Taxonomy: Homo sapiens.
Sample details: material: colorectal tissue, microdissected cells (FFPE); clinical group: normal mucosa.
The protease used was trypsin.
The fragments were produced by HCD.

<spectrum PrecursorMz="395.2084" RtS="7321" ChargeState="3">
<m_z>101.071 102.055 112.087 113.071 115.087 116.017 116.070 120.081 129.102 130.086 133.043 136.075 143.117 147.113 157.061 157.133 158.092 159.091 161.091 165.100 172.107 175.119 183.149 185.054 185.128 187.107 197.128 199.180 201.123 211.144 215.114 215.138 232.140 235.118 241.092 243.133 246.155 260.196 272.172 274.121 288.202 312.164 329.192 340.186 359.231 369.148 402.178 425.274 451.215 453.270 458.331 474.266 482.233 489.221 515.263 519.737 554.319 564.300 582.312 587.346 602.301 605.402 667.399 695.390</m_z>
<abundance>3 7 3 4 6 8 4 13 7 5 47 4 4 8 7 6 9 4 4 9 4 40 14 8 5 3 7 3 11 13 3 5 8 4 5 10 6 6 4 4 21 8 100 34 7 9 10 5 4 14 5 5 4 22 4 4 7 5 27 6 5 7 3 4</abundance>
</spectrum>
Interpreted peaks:
329.192 → y3
133.043 → imm. C(cam)
175.119 → y1
340.186 → b3
582.312 → b5
489.221 → y4
453.270 → b4
183.149 → a2
211.144 → b2
243.133 → internal-LE
158.092 → y1-NH3
165.100 → y3(2+)
232.140 → y2
312.164 → y3-NH3
102.055 → imm. E
554.319 → a5
564.300 → b5-H2O
425.274 → a4
215.138 → internal-LE-CO
602.301 → y5
695.390 → b6
274.121 → internal-LC[Carbamidomethyl]
667.399 → a6
112.087 → imm. R-NH3
215.114 → y2-NH3
Ranked matches:
1. PLELELC[Carbamidomethyl]PGR: 99%
Chemical formula: C51H86N14O16S
Protein: N-acetylneuraminate-9-phosphate synthase (NANS, Q9NR45)
Location: 2-11
Measured neutral mass: 1182.603 Da